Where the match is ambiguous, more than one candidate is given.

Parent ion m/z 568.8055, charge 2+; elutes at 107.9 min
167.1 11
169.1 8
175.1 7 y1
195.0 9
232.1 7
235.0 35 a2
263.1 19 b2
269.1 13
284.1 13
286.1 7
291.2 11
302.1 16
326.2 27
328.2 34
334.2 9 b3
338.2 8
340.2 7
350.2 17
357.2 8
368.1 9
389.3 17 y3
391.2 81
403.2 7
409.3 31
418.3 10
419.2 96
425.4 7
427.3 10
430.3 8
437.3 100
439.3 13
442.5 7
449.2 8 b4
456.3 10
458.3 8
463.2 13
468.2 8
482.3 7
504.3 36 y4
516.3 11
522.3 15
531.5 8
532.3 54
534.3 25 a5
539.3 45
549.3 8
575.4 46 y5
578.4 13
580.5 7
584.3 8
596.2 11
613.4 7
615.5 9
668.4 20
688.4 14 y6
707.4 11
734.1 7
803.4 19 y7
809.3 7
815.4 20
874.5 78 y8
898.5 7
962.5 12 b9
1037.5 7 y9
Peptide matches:
- VYADIADITR - near certain, 99%
Molecular formula: C50H81N13O17; Mass error: +8.0 ppm; Explained intensity: 27%; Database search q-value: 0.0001

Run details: organism=Leishmania donovani. Experimental condition: strain: HU3; material: promastigote cells; time: mid-logarithmic growth phase; medium: RPMI with 10% fetal bovine serum and hemin. Protein digestion was performed with trypsin. The data come from LTQ Orbitrap Velos. Expect fragment mass errors of up to 0.5 m/z.